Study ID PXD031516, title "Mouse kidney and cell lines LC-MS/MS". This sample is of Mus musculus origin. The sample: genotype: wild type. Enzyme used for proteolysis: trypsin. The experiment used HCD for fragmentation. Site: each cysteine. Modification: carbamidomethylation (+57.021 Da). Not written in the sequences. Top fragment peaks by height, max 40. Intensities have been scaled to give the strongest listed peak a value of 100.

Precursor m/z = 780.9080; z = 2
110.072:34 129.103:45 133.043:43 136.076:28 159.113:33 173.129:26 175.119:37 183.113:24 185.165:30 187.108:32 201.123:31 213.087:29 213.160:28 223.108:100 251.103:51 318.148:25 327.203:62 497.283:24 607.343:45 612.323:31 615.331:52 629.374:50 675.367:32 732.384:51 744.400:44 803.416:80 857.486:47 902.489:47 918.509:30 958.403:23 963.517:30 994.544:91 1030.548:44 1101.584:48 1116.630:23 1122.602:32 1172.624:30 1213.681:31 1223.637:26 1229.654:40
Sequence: SVMAAAQVAGLNCLR (confidence 0.99)
Mods: only the fixed ones | Elemental formula: C64H113N21O20S2 | Calculated mass: 1559.7912 Da | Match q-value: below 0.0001 | Protein: Heat shock 70 kDa protein 4L (Hspa4l, P48722) | Species: Mus musculus | Measured neutral mass: 1559.801 Da
Explained peaks: {"175.119": "y1", "675.367": "y5", "732.384": "y6", "803.416": "y7", "902.489": "y8", "1030.548": "y9", "1101.584": "y10", "1172.624": "y11", "187.108": "b2", "318.148": "b3", "159.113": "a2", "133.043": "imm(C(cam))"}
Probable co-eluting peptide: LVNLQHLDLLNNR, charge 2, m/z 781.44; its peaks: b2 213.160, b3 327.203, y5 629.374, y6 744.400, y7 857.486, y8 994.544, y9 1122.602